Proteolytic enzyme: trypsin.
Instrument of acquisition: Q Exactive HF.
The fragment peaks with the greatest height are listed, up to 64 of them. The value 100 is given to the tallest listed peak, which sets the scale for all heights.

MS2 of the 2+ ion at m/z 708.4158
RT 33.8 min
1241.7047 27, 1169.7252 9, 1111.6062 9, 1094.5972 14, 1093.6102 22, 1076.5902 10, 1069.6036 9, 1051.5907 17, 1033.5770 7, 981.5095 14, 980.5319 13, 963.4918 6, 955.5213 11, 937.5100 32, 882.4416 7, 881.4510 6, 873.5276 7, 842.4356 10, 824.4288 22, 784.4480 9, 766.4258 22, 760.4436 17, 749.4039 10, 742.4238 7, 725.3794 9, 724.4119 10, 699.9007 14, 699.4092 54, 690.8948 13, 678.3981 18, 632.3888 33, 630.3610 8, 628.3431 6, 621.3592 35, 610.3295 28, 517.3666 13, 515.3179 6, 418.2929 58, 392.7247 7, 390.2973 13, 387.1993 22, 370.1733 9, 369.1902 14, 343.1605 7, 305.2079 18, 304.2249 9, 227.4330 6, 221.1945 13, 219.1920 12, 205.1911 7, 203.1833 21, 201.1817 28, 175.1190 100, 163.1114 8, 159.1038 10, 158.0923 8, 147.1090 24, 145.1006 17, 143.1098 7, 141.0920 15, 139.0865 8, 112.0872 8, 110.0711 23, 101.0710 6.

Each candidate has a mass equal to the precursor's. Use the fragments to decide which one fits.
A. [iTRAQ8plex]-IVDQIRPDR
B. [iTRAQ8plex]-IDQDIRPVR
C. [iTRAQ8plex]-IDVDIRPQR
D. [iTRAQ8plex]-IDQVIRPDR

A, i.e. [iTRAQ8plex]-IVDQIRPDR.

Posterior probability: 99%
Matched peaks: 175.1190 y1 | 418.2929 b1 | 699.4092 p-H2O++ | 621.3592 b8++ | 632.3888 b3 | 1241.7047 b8 | 766.4258 y6-H2O | 387.1993 y3 | 760.4436 b4 | 699.9007 p-NH3++ | 369.1902 y3-H2O | 981.5095 y8-NH3 | 517.3666 b2 | 980.5319 y8-H2O | 390.2973 a1 | 784.4480 y6 | 370.1733 y3-NH3 | 158.0923 y1-NH3 | 112.0872 imm. R-NH3 | 882.4416 y7-NH3 | 343.1605 int VDQ | 873.5276 b5 | 392.7247 y6++ | 881.4510 y7-H2O | 515.3179 b6++ | 101.0710 imm. Q